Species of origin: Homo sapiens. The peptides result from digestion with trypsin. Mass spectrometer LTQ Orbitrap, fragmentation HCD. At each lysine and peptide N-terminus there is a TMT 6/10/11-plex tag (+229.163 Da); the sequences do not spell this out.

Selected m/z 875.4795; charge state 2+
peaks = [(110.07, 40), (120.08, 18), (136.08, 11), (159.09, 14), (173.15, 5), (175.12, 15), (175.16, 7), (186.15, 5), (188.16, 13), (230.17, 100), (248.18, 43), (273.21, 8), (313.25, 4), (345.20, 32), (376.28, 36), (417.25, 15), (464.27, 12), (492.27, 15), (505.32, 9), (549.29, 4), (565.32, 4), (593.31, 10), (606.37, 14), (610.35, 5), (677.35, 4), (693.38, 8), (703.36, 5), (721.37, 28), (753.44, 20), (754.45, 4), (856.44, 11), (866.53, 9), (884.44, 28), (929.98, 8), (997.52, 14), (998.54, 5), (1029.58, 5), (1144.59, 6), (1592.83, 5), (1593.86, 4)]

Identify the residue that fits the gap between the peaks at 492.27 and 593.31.
Gap 101.04: threonine (T), residue mass 101.05.

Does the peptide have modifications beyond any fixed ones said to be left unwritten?
No modifications to list.

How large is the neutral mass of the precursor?
M = (m/z − 1.00728) × 2 = 1748.944 Da.

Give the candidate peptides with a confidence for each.
DFTQYIFTEK
ID confidence: confident
Alternative assignments: none

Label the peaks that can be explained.
376.28 is y1 +K; 505.32 is y2 +E; 606.37 is y3 +T; 753.44 is y4 +F; 1029.58 is y6 +YI; 345.20 is b1 +D; 492.27 is b2 +F; 593.31 is b3 +T; 721.37 is b4 +Q; 884.44 is b5 +Y; 997.52 is b6 +I; 1144.59 is b7 +F; 703.36 is b4-H2O; 464.27 is a2; 565.32 is a3; 693.38 is a4; 856.44 is a5; 120.08 is immonium F; 136.08 is immonium Y; 230.17 is whole tag

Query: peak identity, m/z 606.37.
The m/z 606.37 peak is y3, meaning the last 3 residues (TEK), charge 1+.

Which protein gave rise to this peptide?
H/ACA ribonucleoprotein complex non-core subunit NAF1 (NAF1, Q96HR8), residues 281 to 290.

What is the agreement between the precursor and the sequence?
The calculated m/z equals 875.4768; accordingly, the error equals +3.1 ppm.

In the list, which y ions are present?
y1, y2, y3, y4 and y6.